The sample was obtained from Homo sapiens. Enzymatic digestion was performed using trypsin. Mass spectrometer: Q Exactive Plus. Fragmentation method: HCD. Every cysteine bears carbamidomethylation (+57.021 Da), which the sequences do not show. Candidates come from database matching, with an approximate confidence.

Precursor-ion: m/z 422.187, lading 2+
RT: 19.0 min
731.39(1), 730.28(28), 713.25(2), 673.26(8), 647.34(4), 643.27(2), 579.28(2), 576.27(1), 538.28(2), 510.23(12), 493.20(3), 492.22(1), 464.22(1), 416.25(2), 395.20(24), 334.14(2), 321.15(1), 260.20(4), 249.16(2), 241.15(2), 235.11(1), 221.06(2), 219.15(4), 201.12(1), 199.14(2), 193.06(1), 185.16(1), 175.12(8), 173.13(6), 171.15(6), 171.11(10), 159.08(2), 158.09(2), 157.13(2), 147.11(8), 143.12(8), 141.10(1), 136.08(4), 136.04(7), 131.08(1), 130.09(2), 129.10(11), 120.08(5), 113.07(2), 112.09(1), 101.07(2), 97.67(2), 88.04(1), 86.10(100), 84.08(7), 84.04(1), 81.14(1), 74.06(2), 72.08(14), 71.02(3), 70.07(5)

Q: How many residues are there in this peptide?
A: Peptide length = 7 residues.

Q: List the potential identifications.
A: LGM[+31.9898]DGYR (strong)

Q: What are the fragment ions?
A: 175.12 y1; 395.20 y3; 510.23 y4; 673.26 y5; 730.28 y6; 171.11 b2; 334.14 b3; 158.09 y1-NH3; 321.15 y2-NH3; 492.22 y4-H2O; 493.20 y4-NH3; 713.25 y6-NH3; 143.12 a2; 193.06 internal GM[+31.9898]-CO; 221.06 internal GM[+31.9898]; 86.10 immonium L/I; 88.04 immonium D; 112.09 immonium R-NH3; 136.08 immonium Y

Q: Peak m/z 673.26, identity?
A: The signal at m/z 673.26 is annotated y5: the last 5 residues (MDGYR), charge 1+.

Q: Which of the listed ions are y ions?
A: y1, y3, y4, y5 and y6.

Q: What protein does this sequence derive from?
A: Lysozyme C (LYZ, P61626), residues 33 to 39.

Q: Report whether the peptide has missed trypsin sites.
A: No missed cleavages.